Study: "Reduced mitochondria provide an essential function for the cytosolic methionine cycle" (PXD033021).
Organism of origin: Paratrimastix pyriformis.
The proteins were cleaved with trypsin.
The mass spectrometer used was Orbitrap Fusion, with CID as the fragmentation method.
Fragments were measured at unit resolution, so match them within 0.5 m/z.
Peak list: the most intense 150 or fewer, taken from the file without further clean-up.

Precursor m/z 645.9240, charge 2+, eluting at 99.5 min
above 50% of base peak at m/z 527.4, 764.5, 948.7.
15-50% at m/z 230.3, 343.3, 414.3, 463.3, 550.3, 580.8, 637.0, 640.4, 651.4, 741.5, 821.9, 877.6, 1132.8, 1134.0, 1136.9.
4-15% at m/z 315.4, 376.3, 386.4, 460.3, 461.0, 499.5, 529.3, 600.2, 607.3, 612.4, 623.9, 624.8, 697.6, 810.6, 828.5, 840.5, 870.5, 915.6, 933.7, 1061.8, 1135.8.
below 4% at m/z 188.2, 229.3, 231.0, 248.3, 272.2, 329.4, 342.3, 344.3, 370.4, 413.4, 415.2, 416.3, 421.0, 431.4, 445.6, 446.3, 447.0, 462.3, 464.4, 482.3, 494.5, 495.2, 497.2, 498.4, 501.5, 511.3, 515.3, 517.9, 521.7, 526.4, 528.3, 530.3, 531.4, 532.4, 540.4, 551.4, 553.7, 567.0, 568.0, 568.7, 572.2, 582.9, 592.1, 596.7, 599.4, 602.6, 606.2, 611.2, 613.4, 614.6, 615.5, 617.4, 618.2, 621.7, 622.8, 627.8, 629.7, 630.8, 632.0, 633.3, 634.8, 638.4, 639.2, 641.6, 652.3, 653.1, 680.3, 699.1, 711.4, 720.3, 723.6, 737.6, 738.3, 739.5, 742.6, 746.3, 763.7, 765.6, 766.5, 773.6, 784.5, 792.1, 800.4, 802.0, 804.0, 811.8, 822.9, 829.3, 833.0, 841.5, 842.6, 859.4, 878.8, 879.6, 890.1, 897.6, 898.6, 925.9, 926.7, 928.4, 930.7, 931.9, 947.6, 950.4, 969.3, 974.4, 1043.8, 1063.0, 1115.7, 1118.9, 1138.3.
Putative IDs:
1. (+229.16)-LALITSSK(+229.16) (prob. 99%)
Mods: a TMT 6/10/11-plex tag on the N-terminus and a TMT 6/10/11-plex tag on K8; Calculated monoisotopic mass: 1289.8324 Da; Precursor mass error: +0.8 ppm; Intensity explained: 59%; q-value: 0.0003; Measured neutral mass: 1289.833 Da; Residues whose order the peaks leave open: none
Peak assignments:
527.4	b3
764.5	y5
948.7	y7
414.3	b2
877.6	y6
343.3	b1
550.3	y3
651.4	y4
741.5	b5
463.3	y2
637.0	precursor-H2O^2+
640.4	b4
376.3	y1
315.4	a1
612.4	a4
499.5	a3
828.5	b6
386.4	a2
810.6	b6-H2O
915.6	b7
528.3	b3 13C
765.6	y5 13C
897.6	b7-H2O
633.3	y4-H2O
415.2	b2 13C
723.6	b5-H2O
551.4	y3 13C
878.8	y6 13C
652.3	y4 13C
742.6	b5 13C
898.6	b7-H2O 13C
464.4	y2 13C
641.6	b4 13C